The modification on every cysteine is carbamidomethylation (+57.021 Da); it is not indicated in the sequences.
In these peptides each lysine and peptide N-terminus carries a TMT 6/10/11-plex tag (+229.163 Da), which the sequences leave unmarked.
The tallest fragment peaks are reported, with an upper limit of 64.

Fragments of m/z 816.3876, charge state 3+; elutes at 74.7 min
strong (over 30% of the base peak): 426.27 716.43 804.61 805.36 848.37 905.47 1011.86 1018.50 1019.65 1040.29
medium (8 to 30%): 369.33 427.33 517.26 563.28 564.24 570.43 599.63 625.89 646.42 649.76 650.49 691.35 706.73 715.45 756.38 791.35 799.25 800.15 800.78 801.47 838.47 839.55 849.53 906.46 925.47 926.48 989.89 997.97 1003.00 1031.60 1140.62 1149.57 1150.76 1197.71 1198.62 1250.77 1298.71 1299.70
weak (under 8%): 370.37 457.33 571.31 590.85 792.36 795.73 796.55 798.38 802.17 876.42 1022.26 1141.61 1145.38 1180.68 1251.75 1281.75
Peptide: GTEESDGLMTGTNSFQHGPPR
Match confidence: high
Modifications: only the fixed ones | Elemental formula: C99[13C]4H160N29[15N]O37S | Matched intensity: 70% | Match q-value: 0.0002 | From protein: Uncharacterized protein (PAPYR_1050, A0ABQ8UTF4) | Protein's organism: Paratrimastix pyriformis
Ions assigned: 1040.29 = b18++; 426.27 = y4; 1018.50 = b8; 1011.86 = b17++; 1019.65 = b8 isotope; 905.47 = b7; 848.37 = b6; 805.36 = b14++; 369.33 = y3; 563.28 = y5; 1149.57 = b9; 715.45 = y13++ or b5-H2O; 800.78 = y15++; 1197.71 = y11; 925.47 = y8; 906.46 = b7 isotope; 691.35 = y6; 1198.62 = y11 isotope; 1298.71 = y12; 646.42 = b4; 1299.70 = y12 isotope; 849.53 = b6 isotope; 599.63 = y11++; 649.76 = y12++; 427.33 = y4 isotope; 625.89 = b10++; 517.26 = b3; 838.47 = y7; 926.48 = y8 isotope; 564.24 = y5 isotope; 1140.62 = y10; 1180.68 = y11-NH3; 1141.61 = y10 isotope; 370.37 = y3 isotope

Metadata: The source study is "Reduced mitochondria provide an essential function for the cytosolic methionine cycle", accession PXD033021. This one is from Paratrimastix pyriformis. Conditions of this sample: material: cells; tmt channels: differential centrifugation subcellular fractions (LOPIT). The protease here was trypsin. These are CID spectra acquired on Orbitrap Fusion. Fragment tolerance: 0.5 m/z.